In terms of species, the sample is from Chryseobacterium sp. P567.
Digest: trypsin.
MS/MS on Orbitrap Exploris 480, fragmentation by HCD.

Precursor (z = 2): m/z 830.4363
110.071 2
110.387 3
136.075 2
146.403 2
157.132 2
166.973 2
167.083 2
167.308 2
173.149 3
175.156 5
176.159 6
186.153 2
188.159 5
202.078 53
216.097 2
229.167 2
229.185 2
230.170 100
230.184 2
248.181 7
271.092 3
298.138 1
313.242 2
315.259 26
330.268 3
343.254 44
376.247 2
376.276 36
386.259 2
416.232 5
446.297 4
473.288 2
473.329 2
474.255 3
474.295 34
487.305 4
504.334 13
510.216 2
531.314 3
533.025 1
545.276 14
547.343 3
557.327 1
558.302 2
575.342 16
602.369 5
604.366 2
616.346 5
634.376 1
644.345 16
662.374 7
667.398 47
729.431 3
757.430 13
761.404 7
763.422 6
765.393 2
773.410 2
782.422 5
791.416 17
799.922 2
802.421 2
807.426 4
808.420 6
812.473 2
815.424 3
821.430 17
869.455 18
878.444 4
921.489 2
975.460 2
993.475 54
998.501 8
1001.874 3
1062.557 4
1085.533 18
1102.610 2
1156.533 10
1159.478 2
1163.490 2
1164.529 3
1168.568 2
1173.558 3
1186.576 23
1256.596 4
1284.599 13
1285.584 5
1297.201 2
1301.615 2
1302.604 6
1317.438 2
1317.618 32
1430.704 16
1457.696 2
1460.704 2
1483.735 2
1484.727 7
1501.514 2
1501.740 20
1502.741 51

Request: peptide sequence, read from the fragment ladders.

The neutral mass of the precursor (m/z 830.4363, 2+) is 1658.858 Da.

y series read C-terminus first; origin at water plus a proton (19.018):
y1 376.276: +357.258 = K(+229.16)
y2 504.334: +128.058 = Q
y3 667.398: +163.064 = Y
y4 782.422: +115.024 = D
y5 869.455: +87.033 = S
y6 998.501: +129.046 = E
y7 1085.533: +87.032 = S
y8 1186.576: +101.043 = T
y9 1317.618: +131.042 = M
Taking the last y ion from MH+ leaves 342.25 = L/I with the terminal +229.16

Take a proton (1.007) as the start and read the b series from the N-terminus:
b1 343.254: +342.247 = L/I with the terminal +229.16
b2 474.295: +131.041 = M
b3 575.342: +101.047 = T
b4 662.374: +87.032 = S
b5 791.416: +129.042 = E
b6 878.444: +87.028 = S
b7 993.475: +115.031 = D
b8 1156.533: +163.058 = Y
b9 1284.599: +128.066 = Q
The whole peptide (MH+ - H2O) lies 357.26 above the last b ion, matching K(+229.16)

The matching peptide is [TMT6plex]-LMTSESDYQK[TMT6plex]; 1658.859 Da is its calculated mass. Note that the steps do not separate L from I.

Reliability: 99%
Fragment annotation: whole tag = 230.170; b7 = 993.475; y3 = 667.398; b1 = 343.254; y1 = 376.276; b2 = 474.295; y9 = 1317.618; a1 = 315.259; y8 = 1186.576; y7 = 1085.533; y5 = 869.455; b5 = 791.416; precursor-H2O²⁺ = 821.430; b3 = 575.342; y2 = 504.334; b9 = 1284.599; b8 = 1156.533; y6 = 998.501; b4 = 662.374; a5 = 763.422; y4 = 782.422; a2 = 446.297; b6 = 878.444; y2-NH3 = 487.305; a9 = 1256.596; a3 = 547.343; b5-H2O = 773.410; b7-H2O = 975.460; y8-H2O = 1168.568; immonium Y = 136.075; y4-NH3 = 765.393; b3-H2O = 557.327; a4 = 634.376